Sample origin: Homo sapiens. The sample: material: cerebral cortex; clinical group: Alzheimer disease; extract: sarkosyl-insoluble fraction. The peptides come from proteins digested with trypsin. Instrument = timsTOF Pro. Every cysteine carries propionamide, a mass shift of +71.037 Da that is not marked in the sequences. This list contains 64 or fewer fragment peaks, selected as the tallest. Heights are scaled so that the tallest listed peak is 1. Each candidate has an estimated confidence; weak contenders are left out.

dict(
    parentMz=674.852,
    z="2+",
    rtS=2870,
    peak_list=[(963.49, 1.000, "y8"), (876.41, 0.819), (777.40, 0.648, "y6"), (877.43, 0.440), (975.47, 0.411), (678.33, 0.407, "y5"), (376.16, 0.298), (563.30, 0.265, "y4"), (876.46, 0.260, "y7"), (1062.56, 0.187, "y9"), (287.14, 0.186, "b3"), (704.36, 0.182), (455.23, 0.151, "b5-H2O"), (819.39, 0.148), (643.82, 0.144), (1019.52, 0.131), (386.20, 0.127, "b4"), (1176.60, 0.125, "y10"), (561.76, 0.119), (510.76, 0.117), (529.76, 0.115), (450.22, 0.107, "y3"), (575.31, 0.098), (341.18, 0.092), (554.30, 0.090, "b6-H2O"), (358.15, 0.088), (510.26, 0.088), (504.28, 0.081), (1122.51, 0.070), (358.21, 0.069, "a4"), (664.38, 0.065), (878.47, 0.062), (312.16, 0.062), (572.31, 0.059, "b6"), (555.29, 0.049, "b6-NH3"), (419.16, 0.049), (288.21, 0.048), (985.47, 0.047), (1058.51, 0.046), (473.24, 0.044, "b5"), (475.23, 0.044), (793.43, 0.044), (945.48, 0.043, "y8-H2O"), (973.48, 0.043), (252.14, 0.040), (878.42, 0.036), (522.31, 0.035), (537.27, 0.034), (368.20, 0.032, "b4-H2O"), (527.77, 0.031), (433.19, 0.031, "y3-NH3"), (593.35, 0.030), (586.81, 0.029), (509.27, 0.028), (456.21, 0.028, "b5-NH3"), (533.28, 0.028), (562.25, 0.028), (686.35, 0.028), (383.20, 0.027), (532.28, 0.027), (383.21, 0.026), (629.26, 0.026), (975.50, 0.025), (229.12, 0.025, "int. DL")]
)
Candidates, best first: {"TANVSVVDLTCR": 0.99}
Modified residues: only the fixed ones | Calculated monoisotopic mass: 1347.6816 Da | Backbone bonds with an ion: 8 of 11 | Protein match: Glyceraldehyde-3-phosphate dehydrogenase (GAPDH, P04406) | Measured neutral mass: 1347.689 Da | Cleavage: one end was not made by the enzyme | Order not fixed by the main ion series: T1-A2, T10-R12